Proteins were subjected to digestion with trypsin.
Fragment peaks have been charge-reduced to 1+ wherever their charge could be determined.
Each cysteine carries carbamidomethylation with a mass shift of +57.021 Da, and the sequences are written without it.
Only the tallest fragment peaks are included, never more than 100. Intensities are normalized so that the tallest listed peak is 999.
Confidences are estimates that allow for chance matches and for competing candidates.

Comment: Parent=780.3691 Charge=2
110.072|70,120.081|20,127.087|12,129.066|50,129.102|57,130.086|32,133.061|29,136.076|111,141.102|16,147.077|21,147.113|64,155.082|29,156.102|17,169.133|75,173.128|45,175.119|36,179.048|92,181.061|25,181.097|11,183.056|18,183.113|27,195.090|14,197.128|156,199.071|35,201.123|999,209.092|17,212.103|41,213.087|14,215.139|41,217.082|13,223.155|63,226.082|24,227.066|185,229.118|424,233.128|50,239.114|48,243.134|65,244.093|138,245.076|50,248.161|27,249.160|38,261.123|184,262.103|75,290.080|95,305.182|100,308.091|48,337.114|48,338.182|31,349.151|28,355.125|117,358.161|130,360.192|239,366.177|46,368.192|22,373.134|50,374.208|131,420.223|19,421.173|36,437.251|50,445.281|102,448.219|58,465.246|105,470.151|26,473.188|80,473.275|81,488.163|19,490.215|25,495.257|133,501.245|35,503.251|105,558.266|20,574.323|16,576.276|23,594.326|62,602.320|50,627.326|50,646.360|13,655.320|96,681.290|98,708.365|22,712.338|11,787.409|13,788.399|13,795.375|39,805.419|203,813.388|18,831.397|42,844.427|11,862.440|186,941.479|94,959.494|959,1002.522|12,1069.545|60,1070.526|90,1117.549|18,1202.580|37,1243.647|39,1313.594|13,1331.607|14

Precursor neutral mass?
The expression (m/z − 1.00728) × 2 evaluates to 1558.724 Da.

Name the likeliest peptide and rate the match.
DIEDQPGPNVW[+3.9949]GTK [0.90]

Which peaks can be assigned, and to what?
127.087 -> internal PG-28; 129.102 -> y1-18; 130.086 -> y1-17; 147.113 -> y1; 155.082 -> internal PG; 201.123 -> a2; 212.103 -> internal PN; 215.139 -> internal IE-28; 217.082 -> internal ED-28; 227.066 -> internal ED-18; 229.118 -> b2; 243.134 -> internal IE; 244.093 -> internal DQ; 245.076 -> internal ED; 248.161 -> y2; 305.182 -> y3; 349.151 -> internal W[+3.9949]GT; 355.125 -> internal EDQ-18; 358.161 -> b3; 366.177 -> internal PGPN; 368.192 -> internal GPNV; 373.134 -> internal EDQ; 448.219 -> internal VW[+3.9949]GT; 465.246 -> internal PGPNV; 473.188 -> b4; 495.257 -> y4; 501.245 -> internal PNVW[+3.9949]; 558.266 -> internal PNVW[+3.9949]G; 594.326 -> y5; 655.320 -> internal PGPNVW[+3.9949]; 708.365 -> y6; 787.409 -> y7-18; 788.399 -> y7-17; 805.419 -> y7; 844.427 -> y8-18; 862.440 -> y8; 941.479 -> y9-18; 959.494 -> y9; 1069.545 -> y10-18; 1070.526 -> y10-17; 1202.580 -> y11

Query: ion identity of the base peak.
The ion a2 gives the peak at m/z 201.123; it corresponds to the first 2 residues (DI), charge 1+, minus CO.

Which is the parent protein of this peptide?
Actin-related protein 2/3 complex subunit (arpc40, H9CTT0, Spodoptera frugiperda), residues 179 to 192 (not unique: other genes encoding it, 2).